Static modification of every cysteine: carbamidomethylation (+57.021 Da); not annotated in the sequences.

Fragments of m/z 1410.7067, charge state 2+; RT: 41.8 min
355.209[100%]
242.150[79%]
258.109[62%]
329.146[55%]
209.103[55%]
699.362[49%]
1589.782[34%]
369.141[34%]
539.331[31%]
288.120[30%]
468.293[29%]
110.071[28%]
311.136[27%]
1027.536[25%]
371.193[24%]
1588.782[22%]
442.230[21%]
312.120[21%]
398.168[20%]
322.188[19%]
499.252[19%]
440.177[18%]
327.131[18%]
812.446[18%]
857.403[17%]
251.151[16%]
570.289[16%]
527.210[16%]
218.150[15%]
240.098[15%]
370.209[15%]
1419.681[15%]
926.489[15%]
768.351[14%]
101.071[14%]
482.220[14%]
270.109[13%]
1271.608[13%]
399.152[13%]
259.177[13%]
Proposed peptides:
1. GALQEASEAYLVGLFEDTNLCAIHAK (very high)
Monoisotopic mass: 2819.3800 Da; Share of listed intensity explained: 84%; Bonds covered: 15 of 25; Protein's organism: Homo sapiens
Fragment annotation: {"a2+": 101.07, "H immonium": 110.07, "internal HA": 209.10, "y2+": 218.15, "internal QE-H2O": 240.10, "b3+": 242.15, "internal IH": 251.15, "internal QE": 258.11, "internal EAS-H2O": 270.11, "internal EAS": 288.12, "internal QEA-H2O": 311.14, "internal AIH": 322.19, "internal QEA": 329.15, "y3+": 355.21, "b4+": 370.21, "internal LQE": 371.19, "internal ALQE": 442.23, "y4+": 468.29, "b5-NH3+": 482.22, "b5+": 499.25, "y5+": 539.33, "b6+": 570.29, "y6+": 699.36, "b8-H2O+": 768.35, "y7+": 812.45, "b9+": 857.40, "y8+": 926.49, "y9+": 1027.54, "y11+": 1271.61, "y14+": 1588.78, "y14+ M+1": 1589.78}

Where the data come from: The sample was taken from Homo sapiens. Recorded for this sample: clinical group: histologically normal; time: fetal; material: ovary; extract: basic reversed-phase peptide fractionation; method: basic reversed-phase fractionation, LTQ Orbitrap Velos; fraction: 15. How were the ions fragmented? By HCD.